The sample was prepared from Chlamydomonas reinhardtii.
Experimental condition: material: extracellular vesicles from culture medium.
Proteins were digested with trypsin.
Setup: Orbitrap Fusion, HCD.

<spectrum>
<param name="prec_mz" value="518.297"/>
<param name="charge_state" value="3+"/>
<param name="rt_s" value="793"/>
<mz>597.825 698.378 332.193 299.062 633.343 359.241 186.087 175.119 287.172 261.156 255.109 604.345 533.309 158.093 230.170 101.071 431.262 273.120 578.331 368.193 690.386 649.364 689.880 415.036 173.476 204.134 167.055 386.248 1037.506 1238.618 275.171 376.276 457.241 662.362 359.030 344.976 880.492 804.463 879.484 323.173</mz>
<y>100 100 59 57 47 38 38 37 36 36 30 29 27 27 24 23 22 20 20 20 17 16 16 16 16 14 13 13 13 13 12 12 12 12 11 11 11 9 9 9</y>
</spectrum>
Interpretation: [TMT6plex]-YK[TMT6plex]AEEDALR
ID confidence: 90%
Alternatives: none
Chemical formula: C63[13C]8H115N15[15N]2O21; Theoretical neutral mass: 1551.8663 Da; Backbone bonds with an ion: 3 of 8; Observed mass: 1551.869 Da; Order not fixed by the main ion series: Y1-D6
Assigned peaks: 597.825 is b6++, 633.343 is b7++, 359.241 is y3, 175.119 is y1, 158.093 is y1-NH3, 230.170 is tag ion, 690.386 is b8++ M+1, 689.880 is b8++, 457.241 is y4-NH3